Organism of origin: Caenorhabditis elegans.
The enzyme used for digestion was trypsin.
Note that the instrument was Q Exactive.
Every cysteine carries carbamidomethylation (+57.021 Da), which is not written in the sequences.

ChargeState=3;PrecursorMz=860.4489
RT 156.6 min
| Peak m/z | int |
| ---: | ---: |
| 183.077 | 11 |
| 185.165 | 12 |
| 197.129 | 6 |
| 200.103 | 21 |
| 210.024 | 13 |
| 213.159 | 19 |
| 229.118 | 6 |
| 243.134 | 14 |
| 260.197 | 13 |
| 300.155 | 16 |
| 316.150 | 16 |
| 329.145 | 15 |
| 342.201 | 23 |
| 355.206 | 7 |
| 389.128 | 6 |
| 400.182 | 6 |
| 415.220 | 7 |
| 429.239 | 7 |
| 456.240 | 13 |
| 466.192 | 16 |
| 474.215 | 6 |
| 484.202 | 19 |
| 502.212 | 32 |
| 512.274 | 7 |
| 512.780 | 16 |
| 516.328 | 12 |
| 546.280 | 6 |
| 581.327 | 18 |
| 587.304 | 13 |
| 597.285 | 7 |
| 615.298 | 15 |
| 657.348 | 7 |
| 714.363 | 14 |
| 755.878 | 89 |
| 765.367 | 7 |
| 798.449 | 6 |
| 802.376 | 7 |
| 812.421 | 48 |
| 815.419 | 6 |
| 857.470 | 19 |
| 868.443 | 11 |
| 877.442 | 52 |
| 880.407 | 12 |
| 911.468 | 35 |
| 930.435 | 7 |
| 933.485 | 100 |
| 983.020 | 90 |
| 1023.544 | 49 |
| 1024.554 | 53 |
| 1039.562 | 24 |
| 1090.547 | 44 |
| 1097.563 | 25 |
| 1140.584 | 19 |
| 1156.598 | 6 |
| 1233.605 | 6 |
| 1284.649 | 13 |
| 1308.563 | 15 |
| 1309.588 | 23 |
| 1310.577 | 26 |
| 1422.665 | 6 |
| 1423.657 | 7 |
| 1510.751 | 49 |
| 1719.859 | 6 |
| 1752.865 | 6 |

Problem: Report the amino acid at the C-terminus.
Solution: Lysine, written K.

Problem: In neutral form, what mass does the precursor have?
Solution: 2578.325 Da, from (m/z − 1.00728) × 3.

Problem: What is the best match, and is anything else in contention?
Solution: {"LGESDIVIELPEGEVRFDGYTIK": "99%"}

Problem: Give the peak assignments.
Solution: 185.165 -> int IV-CO, 213.159 -> int IV, 229.118 -> int DI, 243.134 -> int IE, 260.197 -> y2+, 300.155 -> b3+, 316.150 -> int SDI, 342.201 -> int VIE, 389.128 -> int GESD, 415.220 -> int SDIV, 474.215 -> a5+, 484.202 -> b5-H2O+, 502.212 -> b5+, 581.327 -> y5+, 587.304 -> a6+, 597.285 -> b6-H2O+, 615.298 -> b6+, 714.363 -> b7+, 755.878 -> y13++, 812.421 -> y14++, 933.485 -> y16++, 983.020 -> y17++, 1039.562 -> y18++, 1140.584 -> y20++, 1233.605 -> y22++, 1284.649 -> y11+, 1510.751 -> y13+, 1719.859 -> b16-NH3+, 1752.865 -> y15+

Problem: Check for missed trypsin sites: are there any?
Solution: After R16; 1 in total.

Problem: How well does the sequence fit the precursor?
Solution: We calculate m/z 860.4462, so the error is +3.2 ppm.

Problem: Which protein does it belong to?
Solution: Vitellogenin-1 (vit-1, P55155), residues 1404 to 1426.

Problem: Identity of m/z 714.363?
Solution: The annotation at m/z 714.363 is b7+, which stands for the first 7 residues (LGESDIV), charge 1+.